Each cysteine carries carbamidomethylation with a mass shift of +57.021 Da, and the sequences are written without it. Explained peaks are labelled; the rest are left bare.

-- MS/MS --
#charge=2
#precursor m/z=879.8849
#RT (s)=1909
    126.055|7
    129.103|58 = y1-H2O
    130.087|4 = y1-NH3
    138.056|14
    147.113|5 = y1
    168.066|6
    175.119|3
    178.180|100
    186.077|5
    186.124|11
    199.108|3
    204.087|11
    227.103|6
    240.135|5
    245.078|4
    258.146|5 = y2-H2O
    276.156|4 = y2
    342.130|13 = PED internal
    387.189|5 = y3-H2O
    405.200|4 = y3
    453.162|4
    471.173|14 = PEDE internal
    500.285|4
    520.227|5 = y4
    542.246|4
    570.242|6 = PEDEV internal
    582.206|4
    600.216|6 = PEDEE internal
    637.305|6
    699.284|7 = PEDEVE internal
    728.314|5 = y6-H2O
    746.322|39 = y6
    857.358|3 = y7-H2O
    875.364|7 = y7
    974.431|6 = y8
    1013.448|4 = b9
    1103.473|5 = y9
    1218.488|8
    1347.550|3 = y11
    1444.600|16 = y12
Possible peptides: {"EGKPEDEVEPEDEEK": "confident, 98%"}
Elemental formula: C72H111N17O34
Precursor mass error: +4.2 ppm
Matched intensity: 52%
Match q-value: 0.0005

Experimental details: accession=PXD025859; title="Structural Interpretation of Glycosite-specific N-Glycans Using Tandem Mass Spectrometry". Sample conditions: organism: Mus musculus; material: brain; treatment: fucosidase. The proteins underwent trypsin digestion. Which instrument and fragmentation? Orbitrap Fusion Lumos and HCD.